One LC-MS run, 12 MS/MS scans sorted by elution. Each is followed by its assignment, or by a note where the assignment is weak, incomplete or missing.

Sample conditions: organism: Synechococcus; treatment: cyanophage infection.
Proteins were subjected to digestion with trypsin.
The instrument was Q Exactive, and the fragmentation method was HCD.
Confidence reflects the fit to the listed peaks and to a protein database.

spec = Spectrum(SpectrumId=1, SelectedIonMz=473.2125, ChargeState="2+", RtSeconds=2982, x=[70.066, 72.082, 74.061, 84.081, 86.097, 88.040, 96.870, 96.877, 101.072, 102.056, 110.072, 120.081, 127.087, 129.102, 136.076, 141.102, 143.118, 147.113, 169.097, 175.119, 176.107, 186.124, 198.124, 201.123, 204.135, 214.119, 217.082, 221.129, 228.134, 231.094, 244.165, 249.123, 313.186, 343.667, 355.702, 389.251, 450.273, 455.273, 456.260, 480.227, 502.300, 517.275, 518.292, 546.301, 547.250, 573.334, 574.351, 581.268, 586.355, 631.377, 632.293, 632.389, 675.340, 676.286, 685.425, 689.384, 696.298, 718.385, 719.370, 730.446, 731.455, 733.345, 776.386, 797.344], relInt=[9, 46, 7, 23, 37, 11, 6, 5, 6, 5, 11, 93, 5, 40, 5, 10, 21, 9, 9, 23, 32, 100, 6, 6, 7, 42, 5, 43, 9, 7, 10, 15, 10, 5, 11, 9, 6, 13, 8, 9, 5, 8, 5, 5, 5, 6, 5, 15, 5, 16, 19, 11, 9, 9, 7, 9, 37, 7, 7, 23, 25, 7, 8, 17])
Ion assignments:
m/z 74.061: T immonium
m/z 88.040: D immonium
m/z 120.081: F immonium
m/z 175.119: y1
m/z 221.129: a2
m/z 249.123: b2
m/z 480.227: y4
m/z 517.275: y5-CH4SO
m/z 581.268: y5
m/z 696.298: y6
m/z 733.345: y7-CH4SO
m/z 797.344: y7
Top hit: FTDTAM(+15.99)SR isolated at M+1 (highly likely)
Elemental formula: C38H61N11O15S

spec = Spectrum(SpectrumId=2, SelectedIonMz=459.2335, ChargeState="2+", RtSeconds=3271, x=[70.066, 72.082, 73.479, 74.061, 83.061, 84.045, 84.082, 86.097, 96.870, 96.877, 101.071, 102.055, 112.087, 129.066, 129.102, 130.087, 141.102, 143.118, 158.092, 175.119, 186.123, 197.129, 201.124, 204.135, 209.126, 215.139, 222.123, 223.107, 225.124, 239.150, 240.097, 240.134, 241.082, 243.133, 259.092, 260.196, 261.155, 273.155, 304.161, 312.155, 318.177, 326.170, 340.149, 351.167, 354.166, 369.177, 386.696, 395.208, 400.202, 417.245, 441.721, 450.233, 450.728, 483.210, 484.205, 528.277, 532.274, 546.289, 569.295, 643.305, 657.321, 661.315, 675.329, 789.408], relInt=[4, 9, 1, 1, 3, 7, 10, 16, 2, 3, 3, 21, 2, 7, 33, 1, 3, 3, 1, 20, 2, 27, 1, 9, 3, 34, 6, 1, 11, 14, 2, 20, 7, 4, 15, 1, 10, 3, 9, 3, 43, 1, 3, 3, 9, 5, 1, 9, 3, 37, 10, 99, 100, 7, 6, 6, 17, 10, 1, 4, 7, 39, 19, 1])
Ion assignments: -
Top hit: none found

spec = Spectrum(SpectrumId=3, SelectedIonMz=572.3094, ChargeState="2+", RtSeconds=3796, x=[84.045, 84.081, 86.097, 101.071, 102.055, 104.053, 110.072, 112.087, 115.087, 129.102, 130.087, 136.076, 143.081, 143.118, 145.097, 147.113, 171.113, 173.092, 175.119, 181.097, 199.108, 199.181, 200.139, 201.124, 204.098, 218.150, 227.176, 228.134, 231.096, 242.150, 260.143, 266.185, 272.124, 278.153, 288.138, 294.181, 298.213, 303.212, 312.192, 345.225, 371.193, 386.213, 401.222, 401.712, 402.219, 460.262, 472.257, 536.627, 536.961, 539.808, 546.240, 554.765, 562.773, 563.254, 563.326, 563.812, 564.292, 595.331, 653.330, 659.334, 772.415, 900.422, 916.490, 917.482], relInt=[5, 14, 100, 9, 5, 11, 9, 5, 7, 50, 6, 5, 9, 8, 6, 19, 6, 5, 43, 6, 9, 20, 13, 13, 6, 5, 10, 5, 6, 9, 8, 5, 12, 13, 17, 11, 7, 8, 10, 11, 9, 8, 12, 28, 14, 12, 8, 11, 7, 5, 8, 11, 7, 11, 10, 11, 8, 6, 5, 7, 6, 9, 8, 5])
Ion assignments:
m/z 84.045: E-H2O immonium
m/z 86.097: L/I immonium
m/z 102.055: E immonium
m/z 104.053: M immonium
m/z 110.072: H immonium
m/z 112.087: R-NH3 immonium
m/z 115.087: a2
m/z 143.081: b2
m/z 175.119: y1
m/z 272.124: b3
m/z 371.193: b4
m/z 402.219: b8-H2O++
m/z 546.240: y4
m/z 595.331: y5-CH4SO
m/z 659.334: y5
m/z 772.415: y6
Top hit: AAEVILHSM(+15.99)R isolated at M+1 (more likely than not) or AAEVILH(+15.99)SMR isolated at M+1 (less likely)

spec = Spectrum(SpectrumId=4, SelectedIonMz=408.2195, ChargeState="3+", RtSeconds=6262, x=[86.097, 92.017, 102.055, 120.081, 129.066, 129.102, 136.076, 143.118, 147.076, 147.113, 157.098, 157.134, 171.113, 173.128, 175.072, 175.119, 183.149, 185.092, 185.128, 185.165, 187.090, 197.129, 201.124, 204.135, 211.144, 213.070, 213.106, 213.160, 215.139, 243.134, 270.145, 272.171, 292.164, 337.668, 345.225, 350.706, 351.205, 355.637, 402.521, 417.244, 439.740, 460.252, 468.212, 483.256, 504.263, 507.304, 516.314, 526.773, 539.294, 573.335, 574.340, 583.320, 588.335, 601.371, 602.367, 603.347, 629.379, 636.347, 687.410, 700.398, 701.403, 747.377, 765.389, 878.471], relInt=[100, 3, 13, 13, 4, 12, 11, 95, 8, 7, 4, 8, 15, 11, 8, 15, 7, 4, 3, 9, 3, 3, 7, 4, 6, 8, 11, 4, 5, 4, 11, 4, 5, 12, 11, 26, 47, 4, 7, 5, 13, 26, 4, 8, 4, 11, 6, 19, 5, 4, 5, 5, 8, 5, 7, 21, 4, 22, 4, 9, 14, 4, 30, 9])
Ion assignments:
m/z 86.097: L/I immonium
m/z 102.055: E immonium
m/z 120.081: F immonium
m/z 143.118: a2
m/z 147.076: internal SS-CO
m/z 171.113: b2
m/z 173.128: internal IS-CO
m/z 175.072: internal SS
m/z 201.124: internal IS
m/z 204.135: y1
m/z 215.139: internal LE-CO
m/z 243.134: internal LE
m/z 439.740: y6++
m/z 483.256: y7++
m/z 507.304: y3
m/z 526.773: y8++
m/z 583.320: y9++
m/z 636.347: y4
m/z 747.377: y5-H2O
m/z 765.389: y5
m/z 878.471: y6
Top hit: GISSLEEFRK(+57.02) (about even) or GISSLEE(+57.02)FRK (less likely)

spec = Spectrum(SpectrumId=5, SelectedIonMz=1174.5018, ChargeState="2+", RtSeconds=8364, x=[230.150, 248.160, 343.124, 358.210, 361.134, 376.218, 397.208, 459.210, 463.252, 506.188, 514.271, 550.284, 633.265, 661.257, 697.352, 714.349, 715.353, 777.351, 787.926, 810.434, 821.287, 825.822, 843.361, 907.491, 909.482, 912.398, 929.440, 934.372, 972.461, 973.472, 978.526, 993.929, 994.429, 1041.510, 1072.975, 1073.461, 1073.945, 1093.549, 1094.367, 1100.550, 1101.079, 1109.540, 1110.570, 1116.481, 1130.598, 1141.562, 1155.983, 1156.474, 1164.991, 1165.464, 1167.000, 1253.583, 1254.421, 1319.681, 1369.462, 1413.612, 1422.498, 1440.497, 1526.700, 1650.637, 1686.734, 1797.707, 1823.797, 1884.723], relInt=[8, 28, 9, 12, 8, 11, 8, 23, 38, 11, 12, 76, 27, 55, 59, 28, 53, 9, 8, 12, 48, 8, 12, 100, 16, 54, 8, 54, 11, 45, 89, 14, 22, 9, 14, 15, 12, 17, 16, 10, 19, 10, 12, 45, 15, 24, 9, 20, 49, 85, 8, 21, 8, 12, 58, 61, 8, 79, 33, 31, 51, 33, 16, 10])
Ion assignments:
m/z 230.150: y2-H2O
m/z 248.160: y2
m/z 343.124: b4-H2O
m/z 358.210: y3-H2O
m/z 361.134: b4
m/z 376.218: y3
m/z 397.208: internal DAPL
m/z 463.252: y4
m/z 506.188: b5-H2O
m/z 550.284: y5
m/z 633.265: a6
m/z 661.257: b6
m/z 697.352: y6
m/z 810.434: y7
m/z 821.287: b7
m/z 825.822: b14++
m/z 907.491: y8
m/z 912.398: y15++
m/z 934.372: b8
m/z 978.526: y9
m/z 993.929: y16++
m/z 994.429: y16++ isotope
m/z 1093.549: y10
m/z 1116.481: y19++
m/z 1164.991: precursor-H2O++
m/z 1253.583: y11
m/z 1369.462: b11
m/z 1413.612: y12
m/z 1422.498: b12-H2O
m/z 1440.497: b12
m/z 1526.700: y13
m/z 1650.637: b14
m/z 1686.734: y14
m/z 1797.707: b15
m/z 1823.797: y15
m/z 1884.723: b16
Top hit: DSGTYHC(+57.02)IC(+57.02)C(+57.02)DAPLFSSQTK isolated at M+1 (almost certain)
Elemental formula: C97H147N27O35S3

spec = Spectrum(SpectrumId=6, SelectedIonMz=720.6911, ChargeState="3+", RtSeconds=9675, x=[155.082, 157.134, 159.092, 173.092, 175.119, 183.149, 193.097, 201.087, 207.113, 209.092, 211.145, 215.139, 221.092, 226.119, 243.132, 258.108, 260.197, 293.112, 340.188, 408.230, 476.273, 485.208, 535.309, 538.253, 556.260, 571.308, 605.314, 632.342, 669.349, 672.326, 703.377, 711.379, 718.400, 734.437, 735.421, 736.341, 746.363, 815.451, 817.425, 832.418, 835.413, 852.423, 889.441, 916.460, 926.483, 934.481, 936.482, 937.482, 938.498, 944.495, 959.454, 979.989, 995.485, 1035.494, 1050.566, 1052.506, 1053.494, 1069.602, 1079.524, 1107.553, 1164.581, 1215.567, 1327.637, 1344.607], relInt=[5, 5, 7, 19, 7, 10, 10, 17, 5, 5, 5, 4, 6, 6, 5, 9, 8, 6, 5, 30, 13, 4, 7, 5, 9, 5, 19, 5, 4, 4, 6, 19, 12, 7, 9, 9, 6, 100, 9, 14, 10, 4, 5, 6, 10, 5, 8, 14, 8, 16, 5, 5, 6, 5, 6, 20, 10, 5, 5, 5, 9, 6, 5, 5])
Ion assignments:
m/z 173.092: a2
m/z 183.149: internal PI-CO
m/z 193.097: internal YG-CO
m/z 201.087: b2
m/z 211.145: internal PI
m/z 215.139: internal LE-CO
m/z 221.092: internal YG
m/z 243.132: internal LE
m/z 260.197: y2
m/z 293.112: internal EY
m/z 340.188: internal EPI
m/z 408.230: y7++
m/z 476.273: y4
m/z 556.260: internal PIESE
m/z 605.314: y5
m/z 669.349: internal PIESEL
m/z 703.377: b6
m/z 718.400: y6
m/z 815.451: y7
m/z 832.418: b7
m/z 926.483: y8-H2O
m/z 944.495: y8
m/z 979.989: y16++
m/z 995.485: b8
m/z 1052.506: b9
m/z 1107.553: y9
m/z 1164.581: y10
m/z 1215.567: b10
m/z 1327.637: y11
m/z 1344.607: b11
Top hit: AEFNKLEYGYEPIESELK isolated at M+1 (almost certain)
Elemental formula: C99H147N21O33

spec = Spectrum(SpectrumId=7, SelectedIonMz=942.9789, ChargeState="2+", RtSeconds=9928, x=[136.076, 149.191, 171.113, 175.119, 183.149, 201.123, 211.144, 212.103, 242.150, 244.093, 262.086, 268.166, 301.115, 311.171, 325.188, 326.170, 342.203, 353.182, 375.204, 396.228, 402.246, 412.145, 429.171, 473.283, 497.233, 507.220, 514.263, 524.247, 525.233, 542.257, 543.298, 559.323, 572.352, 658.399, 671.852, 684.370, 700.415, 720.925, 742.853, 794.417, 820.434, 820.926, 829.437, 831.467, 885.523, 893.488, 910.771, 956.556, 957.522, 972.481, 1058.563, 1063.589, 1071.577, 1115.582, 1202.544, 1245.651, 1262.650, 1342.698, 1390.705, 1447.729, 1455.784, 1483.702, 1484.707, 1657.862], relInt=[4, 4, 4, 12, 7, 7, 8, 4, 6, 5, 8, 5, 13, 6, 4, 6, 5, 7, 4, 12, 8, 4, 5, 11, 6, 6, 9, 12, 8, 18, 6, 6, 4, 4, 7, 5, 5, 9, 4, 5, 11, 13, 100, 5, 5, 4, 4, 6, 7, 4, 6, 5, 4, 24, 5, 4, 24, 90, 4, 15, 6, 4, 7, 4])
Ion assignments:
m/z 175.119: y1
m/z 244.093: internal AGD
m/z 301.115: b4
m/z 375.204: y3
m/z 412.145: b5-NH3
m/z 429.171: b5
m/z 514.263: a6
m/z 524.247: b6-H2O
m/z 525.233: b6-NH3
m/z 542.257: b6
m/z 559.323: y5
m/z 658.399: y6
m/z 671.852: y14++
m/z 885.523: y9
m/z 956.556: y10
m/z 1071.577: y11
m/z 1245.651: y13
m/z 1342.698: y14
m/z 1455.784: y15
Top hit: GAGDQLPSSDAGAVVALAER isolated at M+1 (almost certain)
Elemental formula: C78H130N24O30

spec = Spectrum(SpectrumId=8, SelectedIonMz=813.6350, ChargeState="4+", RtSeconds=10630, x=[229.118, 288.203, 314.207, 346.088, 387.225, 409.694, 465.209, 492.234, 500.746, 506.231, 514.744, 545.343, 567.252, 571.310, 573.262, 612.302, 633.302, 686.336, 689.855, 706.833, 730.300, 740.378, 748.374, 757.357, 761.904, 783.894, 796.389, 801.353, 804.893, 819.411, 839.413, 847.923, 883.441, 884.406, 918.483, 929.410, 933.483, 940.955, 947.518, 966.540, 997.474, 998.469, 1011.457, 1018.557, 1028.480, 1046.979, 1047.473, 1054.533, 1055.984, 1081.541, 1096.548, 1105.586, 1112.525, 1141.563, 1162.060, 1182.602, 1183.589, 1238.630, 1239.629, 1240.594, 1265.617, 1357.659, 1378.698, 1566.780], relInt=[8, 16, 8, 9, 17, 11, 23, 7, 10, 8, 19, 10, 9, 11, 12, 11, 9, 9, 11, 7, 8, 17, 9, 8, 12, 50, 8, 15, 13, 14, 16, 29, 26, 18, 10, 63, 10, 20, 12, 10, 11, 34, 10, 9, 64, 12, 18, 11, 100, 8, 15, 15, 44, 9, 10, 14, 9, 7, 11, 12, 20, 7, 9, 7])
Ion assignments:
m/z 229.118: internal ID
m/z 288.203: y2
m/z 346.088: internal DDD
m/z 465.209: b8++
m/z 506.231: b9-NH3++
m/z 514.744: b9++
m/z 545.343: y4
m/z 567.252: b5
m/z 689.855: y12++
m/z 740.378: y13++
m/z 783.894: y14++
m/z 801.353: b7
m/z 839.413: y15-NH3++
m/z 847.923: y15++
m/z 883.441: y16++
m/z 929.410: b8
m/z 940.955: y17++
m/z 947.518: y8
m/z 998.469: y18++
m/z 1011.457: b9-NH3
m/z 1018.557: y9
m/z 1028.480: b9
m/z 1046.979: y19-H2O++
m/z 1047.473: y19-NH3++
m/z 1055.984: y19++
m/z 1105.586: y10
m/z 1112.525: y20++
m/z 1141.563: b10
m/z 1162.060: y21++
m/z 1265.617: y11
m/z 1378.698: y12
m/z 1566.780: y14
Top hit: SN(+0.98)NHIYAQVIDDDAQSTLC(+57.02)SASTVDKELR (about even) or SNN(+0.98)HIYAQVIDDDAQSTLC(+57.02)SASTVDKELR (about even)

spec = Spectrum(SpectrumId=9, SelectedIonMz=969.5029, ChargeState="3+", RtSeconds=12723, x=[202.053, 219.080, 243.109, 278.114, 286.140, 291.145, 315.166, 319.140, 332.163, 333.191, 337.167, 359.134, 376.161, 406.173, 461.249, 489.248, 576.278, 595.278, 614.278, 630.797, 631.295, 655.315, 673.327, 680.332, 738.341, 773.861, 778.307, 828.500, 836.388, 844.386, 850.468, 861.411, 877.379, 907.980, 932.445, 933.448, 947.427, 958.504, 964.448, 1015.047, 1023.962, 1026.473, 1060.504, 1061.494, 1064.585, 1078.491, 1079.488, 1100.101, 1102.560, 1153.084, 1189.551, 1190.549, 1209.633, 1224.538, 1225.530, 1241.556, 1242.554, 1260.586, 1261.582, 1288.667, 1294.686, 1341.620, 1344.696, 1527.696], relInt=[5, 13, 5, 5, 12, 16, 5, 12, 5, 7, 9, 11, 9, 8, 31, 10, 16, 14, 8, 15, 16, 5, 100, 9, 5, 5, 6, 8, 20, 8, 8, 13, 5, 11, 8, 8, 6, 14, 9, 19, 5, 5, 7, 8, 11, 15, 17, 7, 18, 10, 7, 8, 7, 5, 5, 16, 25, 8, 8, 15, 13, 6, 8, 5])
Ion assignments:
m/z 219.080: b2
m/z 315.166: y3-NH3
m/z 332.163: b3
m/z 778.307: b7
m/z 850.468: y16++
m/z 877.379: b8
m/z 907.980: y17++
m/z 958.504: y18++
m/z 1015.047: y19++
m/z 1064.585: y20++
m/z 1100.101: y21++
m/z 1288.667: y12
Top hit: AM(+15.99)LEDMAVLTN(+0.98)GQLITEDAGLKLENAK isolated at M+1 (more likely than not)

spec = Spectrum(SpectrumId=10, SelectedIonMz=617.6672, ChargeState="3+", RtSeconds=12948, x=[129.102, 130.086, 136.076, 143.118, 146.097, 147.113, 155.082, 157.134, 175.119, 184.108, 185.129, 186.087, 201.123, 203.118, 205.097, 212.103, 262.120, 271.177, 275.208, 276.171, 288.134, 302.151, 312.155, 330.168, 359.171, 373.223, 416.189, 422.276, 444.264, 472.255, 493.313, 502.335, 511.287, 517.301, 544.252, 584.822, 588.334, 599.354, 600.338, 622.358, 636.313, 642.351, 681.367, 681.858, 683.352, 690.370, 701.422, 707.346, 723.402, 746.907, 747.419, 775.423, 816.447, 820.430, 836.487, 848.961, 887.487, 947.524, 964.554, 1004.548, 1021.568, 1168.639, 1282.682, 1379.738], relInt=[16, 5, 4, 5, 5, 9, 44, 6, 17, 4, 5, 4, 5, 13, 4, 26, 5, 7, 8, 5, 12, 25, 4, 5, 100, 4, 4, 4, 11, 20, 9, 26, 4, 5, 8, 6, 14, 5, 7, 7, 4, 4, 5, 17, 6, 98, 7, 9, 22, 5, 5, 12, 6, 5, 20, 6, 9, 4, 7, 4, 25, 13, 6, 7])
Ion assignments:
m/z 129.102: y1-H2O
m/z 130.086: y1-NH3
m/z 147.113: y1
m/z 155.082: b2
m/z 184.108: internal PN-CO
m/z 186.087: internal GQ
m/z 205.097: internal GF
m/z 212.103: internal PN
m/z 262.120: internal NF
m/z 275.208: y2
m/z 276.171: internal FK
m/z 302.151: b3
m/z 359.171: b4
m/z 422.276: y3
m/z 444.264: a5
m/z 472.255: b5
m/z 493.313: y4
m/z 511.287: y9++
m/z 544.252: internal PNFGQ
m/z 584.822: y10++
m/z 622.358: y5
m/z 681.367: y12-H2O++
m/z 681.858: y12-NH3++
m/z 683.352: b7
m/z 690.370: y12++
m/z 723.402: y6
m/z 746.907: y13++
m/z 775.423: y14++
m/z 836.487: y7
m/z 848.961: y15++
m/z 947.524: y8-NH3
m/z 964.554: y8
m/z 1004.548: y9-NH3
m/z 1021.568: y9
m/z 1168.639: y10
m/z 1282.682: y11
m/z 1379.738: y12
Top hit: (+26.02)-AGFGLPNFGQLTEAFKK (highly likely)

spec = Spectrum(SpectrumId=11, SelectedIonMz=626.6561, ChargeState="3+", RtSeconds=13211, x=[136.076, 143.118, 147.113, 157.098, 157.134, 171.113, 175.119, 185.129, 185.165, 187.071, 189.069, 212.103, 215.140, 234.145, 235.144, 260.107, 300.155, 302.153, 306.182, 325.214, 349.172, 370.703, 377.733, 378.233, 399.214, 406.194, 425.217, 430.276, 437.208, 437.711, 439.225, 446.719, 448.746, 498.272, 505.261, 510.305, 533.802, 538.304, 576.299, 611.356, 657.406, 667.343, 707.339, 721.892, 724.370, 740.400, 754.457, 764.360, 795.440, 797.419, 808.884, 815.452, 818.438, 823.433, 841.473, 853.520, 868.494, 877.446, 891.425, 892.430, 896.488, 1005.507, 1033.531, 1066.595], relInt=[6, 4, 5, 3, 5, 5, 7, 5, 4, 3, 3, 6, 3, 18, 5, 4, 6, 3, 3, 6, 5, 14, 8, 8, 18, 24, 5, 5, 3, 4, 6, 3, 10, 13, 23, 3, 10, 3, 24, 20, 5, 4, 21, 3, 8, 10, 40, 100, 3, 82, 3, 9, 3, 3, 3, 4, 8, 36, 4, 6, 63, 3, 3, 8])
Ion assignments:
m/z 147.113: y1
m/z 189.069: b1
m/z 234.145: y2
m/z 260.107: internal GMA
m/z 300.155: internal IEG
m/z 302.153: b2
m/z 349.172: y3
m/z 406.194: y4
m/z 439.225: y9++
m/z 505.261: y5
m/z 576.299: y6
m/z 707.339: y7
m/z 764.360: y8
m/z 877.446: y9
m/z 1033.531: y11
Top hit: (+57.02)-MIPGFIEGVIGMAVGDSK (highly likely)
Elemental formula: C83H136N20O25S2

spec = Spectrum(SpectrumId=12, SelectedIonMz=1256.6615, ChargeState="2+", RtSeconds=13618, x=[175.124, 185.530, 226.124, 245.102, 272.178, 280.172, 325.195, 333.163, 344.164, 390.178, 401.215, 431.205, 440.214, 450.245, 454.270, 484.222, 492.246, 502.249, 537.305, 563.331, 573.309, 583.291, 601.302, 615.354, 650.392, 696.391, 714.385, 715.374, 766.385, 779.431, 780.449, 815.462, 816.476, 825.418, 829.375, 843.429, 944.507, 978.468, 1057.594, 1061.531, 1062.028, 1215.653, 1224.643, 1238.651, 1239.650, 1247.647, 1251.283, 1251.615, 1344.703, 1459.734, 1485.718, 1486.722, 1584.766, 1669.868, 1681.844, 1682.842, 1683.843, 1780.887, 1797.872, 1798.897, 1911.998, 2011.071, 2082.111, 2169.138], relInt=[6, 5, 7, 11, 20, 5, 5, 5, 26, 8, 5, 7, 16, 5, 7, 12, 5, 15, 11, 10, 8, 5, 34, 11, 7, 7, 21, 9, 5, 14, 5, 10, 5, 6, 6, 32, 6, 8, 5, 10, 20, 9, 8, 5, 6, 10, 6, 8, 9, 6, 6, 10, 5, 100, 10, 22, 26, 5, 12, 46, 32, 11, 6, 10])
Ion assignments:
m/z 344.164: b3
m/z 401.215: y3
m/z 454.270: internal PVSAV
m/z 484.222: b5-H2O
m/z 537.305: b6-CH4SO
m/z 573.309: a6
m/z 583.291: b6-H2O
m/z 601.302: b6
m/z 615.354: y5
m/z 650.392: b7-CH4SO
m/z 714.385: b7
m/z 779.431: b8-CH4SO
m/z 815.462: y7
m/z 825.418: b8-H2O
m/z 843.429: b8
m/z 944.507: y8
m/z 1057.594: y9
m/z 1215.653: y11
m/z 1224.643: precursor-CH4SO++
m/z 1247.647: precursor-H2O++
m/z 1344.703: y12
m/z 1459.734: y13
m/z 1669.868: y15
m/z 1780.887: y16-H2O
m/z 1798.897: y16
m/z 1911.998: y17
m/z 2011.071: y18
m/z 2082.111: y19
m/z 2169.138: y20
Top hit: M(+15.99)PVSAVLEPLDESALESILTEPR (highly likely)
Elemental formula: C109H182N26O39S